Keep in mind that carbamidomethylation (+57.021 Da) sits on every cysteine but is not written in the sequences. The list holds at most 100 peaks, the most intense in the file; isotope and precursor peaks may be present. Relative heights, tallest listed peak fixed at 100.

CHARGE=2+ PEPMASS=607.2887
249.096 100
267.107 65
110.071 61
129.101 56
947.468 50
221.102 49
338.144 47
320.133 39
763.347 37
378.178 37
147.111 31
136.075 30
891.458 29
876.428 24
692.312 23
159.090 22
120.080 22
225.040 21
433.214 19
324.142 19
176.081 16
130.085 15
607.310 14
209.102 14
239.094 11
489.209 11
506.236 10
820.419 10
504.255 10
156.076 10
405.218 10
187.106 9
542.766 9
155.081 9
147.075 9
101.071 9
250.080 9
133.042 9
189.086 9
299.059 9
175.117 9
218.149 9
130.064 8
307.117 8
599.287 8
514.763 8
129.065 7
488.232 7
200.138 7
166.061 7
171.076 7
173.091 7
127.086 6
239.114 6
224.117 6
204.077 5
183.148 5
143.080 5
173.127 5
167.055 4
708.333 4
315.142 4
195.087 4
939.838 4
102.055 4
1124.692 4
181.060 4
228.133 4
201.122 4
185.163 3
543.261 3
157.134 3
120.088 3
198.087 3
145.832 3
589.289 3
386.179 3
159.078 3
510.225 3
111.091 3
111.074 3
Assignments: 147.111 -> y1+ +K, 218.149 -> y2+ +A, 378.178 -> y3+ +C, 506.236 -> y4+ +Q, 692.312 -> y5+ +W, 763.347 -> y6+ +A, 876.428 -> y7+ +L, 947.468 -> y8+ +A, 542.766 -> y9++ +H, 267.107 -> b2+ +EH, 338.144 -> b3+ +A, 708.333 -> b6+ +LAW, 129.101 -> y1-H2O+, 130.085 -> y1-NH3+, 200.138 -> y2-H2O+, 201.122 -> y2-NH3+, 489.209 -> y4-NH3+, 249.096 -> b2-H2O+, 320.133 -> b3-H2O+, 433.214 -> b4-H2O+, 504.255 -> b5-H2O+, 102.055 -> a1+, 239.114 -> a2+, 209.102 -> HA internal, 315.142 -> WQ internal, 386.179 -> AWQ internal, 101.071 -> immonium Q, 110.071 -> immonium H, 133.042 -> immonium C(cam), 159.090 -> immonium W, 111.074 -> immonium H isotope
Sequence: EHALAWQCAK
Est. probability: 0.90
Modifications: only the fixed ones
Formula: C53H80N16O15S
Calculated mass: 1212.5710 Da
Precursor mass error: -6.7 ppm
Intensity explained: 62%
Observed mass: 1212.563 Da
Stretches of unproven order: none

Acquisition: The peptides result from digestion with trypsin. Measurements were performed with Q Exactive as the instrument. Charge deconvolution was applied to those fragments whose charge was readable.